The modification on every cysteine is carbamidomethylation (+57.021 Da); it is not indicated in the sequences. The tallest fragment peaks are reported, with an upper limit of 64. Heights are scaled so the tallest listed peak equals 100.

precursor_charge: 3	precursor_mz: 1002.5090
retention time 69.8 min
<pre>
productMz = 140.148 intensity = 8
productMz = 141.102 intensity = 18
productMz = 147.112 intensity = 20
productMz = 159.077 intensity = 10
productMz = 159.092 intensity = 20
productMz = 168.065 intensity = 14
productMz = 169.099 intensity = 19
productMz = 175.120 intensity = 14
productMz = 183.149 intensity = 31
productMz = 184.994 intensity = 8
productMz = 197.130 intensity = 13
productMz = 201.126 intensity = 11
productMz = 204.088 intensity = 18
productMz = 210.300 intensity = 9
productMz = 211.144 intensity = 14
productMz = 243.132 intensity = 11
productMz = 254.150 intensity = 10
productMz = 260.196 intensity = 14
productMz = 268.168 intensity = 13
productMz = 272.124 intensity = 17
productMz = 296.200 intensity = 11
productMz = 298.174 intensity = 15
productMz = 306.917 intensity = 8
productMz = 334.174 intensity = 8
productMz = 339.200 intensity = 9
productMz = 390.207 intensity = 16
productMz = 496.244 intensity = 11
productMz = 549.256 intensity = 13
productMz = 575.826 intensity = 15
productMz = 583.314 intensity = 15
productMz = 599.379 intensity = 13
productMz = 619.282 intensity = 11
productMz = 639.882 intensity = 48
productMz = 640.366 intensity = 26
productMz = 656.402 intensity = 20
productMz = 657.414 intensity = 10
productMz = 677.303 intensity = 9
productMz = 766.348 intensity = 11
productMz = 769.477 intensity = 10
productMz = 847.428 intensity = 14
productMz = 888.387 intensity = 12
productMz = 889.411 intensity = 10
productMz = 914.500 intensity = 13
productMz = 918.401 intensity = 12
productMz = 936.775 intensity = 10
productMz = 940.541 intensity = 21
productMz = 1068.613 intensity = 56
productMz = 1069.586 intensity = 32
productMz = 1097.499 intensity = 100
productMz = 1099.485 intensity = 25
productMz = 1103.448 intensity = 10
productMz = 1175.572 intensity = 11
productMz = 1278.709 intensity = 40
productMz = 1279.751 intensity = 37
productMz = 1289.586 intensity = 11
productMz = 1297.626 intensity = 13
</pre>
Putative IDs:
#1 SALGAM[+15.9949]GQWQLEVGDPAPLGAGNLGPELIK (confidence 0.90)
Molecular formula: C133H213N35O42S
Mass error: -9.2 ppm
Intensity explained: 28%
Bonds covered: 10 of 29
Organism: Homo sapiens
Measured neutral mass: 3004.505 Da
Fragment annotation: 1068.613 y(11), 639.882 y(13)++, 940.541 y(9), 656.402 y(6), 159.092 immonium W, 147.112 y(1), 272.124 int. VGD, 260.196 y(2), 599.379 y(5), 918.401 b(9), 769.477 y(7), 254.150 b(3)-H2O, 159.077 b(2), 339.200 int. APLG

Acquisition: Sample origin: Homo sapiens. The study compares the proteome of whole ejaculate with the proteomes of seminal plasma and spermatozoa separated from the same ejaculate. The aim is to judge whether ejaculate can serve as a simple specimen for protein markers of male fertility. Semen came from three healthy normozoospermic fertile donors; each fraction was measured by label-free shotgun proteomics with technical replicate injections. Protein digestion was performed with trypsin. Data acquired on Q Exactive HF.